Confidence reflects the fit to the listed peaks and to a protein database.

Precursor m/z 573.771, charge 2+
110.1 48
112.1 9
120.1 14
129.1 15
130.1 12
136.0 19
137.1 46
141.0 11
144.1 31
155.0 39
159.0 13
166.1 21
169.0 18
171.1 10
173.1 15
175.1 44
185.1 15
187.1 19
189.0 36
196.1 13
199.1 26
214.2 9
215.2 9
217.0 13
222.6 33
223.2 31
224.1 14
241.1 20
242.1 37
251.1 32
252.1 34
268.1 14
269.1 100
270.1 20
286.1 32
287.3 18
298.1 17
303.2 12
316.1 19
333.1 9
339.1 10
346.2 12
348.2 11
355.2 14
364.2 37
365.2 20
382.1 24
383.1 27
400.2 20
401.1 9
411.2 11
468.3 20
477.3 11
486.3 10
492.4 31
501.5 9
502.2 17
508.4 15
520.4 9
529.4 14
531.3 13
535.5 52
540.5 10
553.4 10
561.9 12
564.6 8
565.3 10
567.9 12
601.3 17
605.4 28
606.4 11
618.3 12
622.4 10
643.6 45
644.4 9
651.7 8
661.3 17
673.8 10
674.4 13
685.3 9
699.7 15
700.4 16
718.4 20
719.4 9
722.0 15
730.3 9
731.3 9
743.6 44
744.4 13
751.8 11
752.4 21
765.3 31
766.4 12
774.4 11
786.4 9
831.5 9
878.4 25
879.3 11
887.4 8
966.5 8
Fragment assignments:
- y(1), 155.0
- y(2), 286.1
- y(3), 400.2
- y(4), 531.3
- y(5), 618.3
- y(6), 765.3
- y(7), 878.4
- b(2), 269.1
- b(3), 382.1
- y(1)-H2O, 137.1
- y(2)-H2O, 268.1
- b(2)-H2O, 251.1
- b(3)-H2O, 364.2
- a(2), 241.1
- y(3)-NH3 or y(6)^2, 383.1
- Imm-H, 110.1
- Imm-F, 120.1
- y(6)+i, 766.4
- y(7)+i, 879.3
Potential peptides:
  MHIFSMNMK(+8.01) (confident, 99%)
Modifications: a heavy SILAC label on K9; Elemental formula: C43[13C]6H79N11[15N]2O12S3; Calculated monoisotopic mass: 1145.5275 Da; Matched intensity: 29%; Bonds covered: 7 of 8; Source protein: SUMO-activating enzyme subunit 2 (UBA2, Q9UBT2); Position in protein: 363-371; Species: Homo sapiens; Precursor neutral mass: 1145.527 Da; Order not shown by the fragments: M1-H2

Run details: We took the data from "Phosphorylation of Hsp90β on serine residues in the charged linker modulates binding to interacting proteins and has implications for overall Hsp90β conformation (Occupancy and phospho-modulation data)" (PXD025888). This sample is of Homo sapiens origin. Mass spectrometer used: Orbitrap Fusion. Expect fragment mass errors of up to 0.5 m/z.